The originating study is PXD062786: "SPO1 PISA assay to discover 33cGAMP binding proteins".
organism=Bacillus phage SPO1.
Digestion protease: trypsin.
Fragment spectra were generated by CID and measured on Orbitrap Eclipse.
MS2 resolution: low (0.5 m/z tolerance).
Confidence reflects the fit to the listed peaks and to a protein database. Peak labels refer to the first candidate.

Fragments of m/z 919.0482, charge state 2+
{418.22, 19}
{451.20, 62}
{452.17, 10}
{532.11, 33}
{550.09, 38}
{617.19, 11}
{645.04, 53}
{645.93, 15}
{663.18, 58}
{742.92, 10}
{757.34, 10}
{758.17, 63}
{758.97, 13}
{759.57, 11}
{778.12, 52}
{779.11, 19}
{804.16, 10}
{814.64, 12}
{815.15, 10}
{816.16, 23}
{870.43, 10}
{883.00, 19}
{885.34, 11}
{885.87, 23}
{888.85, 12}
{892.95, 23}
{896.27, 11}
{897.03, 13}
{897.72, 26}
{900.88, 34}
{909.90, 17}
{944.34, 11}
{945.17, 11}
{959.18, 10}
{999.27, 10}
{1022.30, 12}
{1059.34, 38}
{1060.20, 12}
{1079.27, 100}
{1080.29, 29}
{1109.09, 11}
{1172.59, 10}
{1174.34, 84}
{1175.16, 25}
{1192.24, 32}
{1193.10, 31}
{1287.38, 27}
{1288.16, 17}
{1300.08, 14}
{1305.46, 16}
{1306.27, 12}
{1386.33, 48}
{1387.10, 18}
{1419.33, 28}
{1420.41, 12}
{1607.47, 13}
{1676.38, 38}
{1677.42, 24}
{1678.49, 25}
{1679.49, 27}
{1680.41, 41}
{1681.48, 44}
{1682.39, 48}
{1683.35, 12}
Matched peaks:
451.20,y1 +K(+304.21)
550.09,y2 +V
663.18,y3 +I
778.12,y4 +D
1022.30,y6 +ED
1079.27,y7 +G
1192.24,y8 +I
1305.46,y9 +I
1419.33,y10 +N
418.22,b1 +(+304.21)-L
532.11,b2 +N
645.04,b3 +I
758.17,b4 +I
815.15,b5 +G
944.34,b6 +E
1059.34,b7 +D
1174.34,b8 +D
1287.38,b9 +I
1386.33,b10 +V
617.19,a3
909.90,prec-H2O++
452.17,y1 iso1
645.93,b3 iso1
758.97,b4 iso1
779.11,y4 iso1
1060.20,b7 iso1
1080.29,y7 iso1
1175.16,b8 iso1
1306.27,y9 iso1
1420.41,y10 iso1
Candidate: (+304.21)-LNIIGEDDIVK(+304.21), probability 0.99
Mods: a TMTpro tag on the N-terminus and a TMTpro tag on K11
Theoretical neutral mass: 1836.0854 Da
Cleavages seen: 10 of 10
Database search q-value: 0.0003
Residues whose order the peaks leave open: none